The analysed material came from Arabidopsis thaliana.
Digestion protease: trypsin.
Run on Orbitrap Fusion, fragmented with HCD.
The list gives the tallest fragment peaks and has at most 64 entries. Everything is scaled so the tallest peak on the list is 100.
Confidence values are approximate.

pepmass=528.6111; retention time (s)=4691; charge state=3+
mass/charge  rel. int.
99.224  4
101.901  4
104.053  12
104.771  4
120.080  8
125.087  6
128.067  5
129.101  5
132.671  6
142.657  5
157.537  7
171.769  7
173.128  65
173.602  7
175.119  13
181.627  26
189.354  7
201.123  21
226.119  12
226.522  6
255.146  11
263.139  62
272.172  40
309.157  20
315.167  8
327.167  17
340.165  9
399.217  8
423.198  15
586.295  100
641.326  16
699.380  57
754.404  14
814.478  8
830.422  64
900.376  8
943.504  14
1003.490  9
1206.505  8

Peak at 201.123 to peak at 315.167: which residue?
The interval measures 114.044 and matches asparagine (N), residue mass 114.043.

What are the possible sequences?
SINPQTIMLGQEPR
Confidence: 99%
Competing matches: n/a

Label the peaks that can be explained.
104.053 is imm M; 173.128 is a2; 175.119 is y1; 201.123 is b2; 226.119 is internal PQ; 255.146 is y2-NH3; 272.172 is y2; 309.157 is internal PQT-H2O; 315.167 is b3; 327.167 is internal PQT; 586.295 is y5; 641.326 is b6; 699.380 is y6; 754.404 is b7; 830.422 is y7; 943.504 is y8

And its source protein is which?
26S proteasome non-ATPase regulatory subunit 14 homolog (RPN11, Q9LT08), residues 161 to 174; number of other genes with the same peptide: 1.

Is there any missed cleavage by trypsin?
No.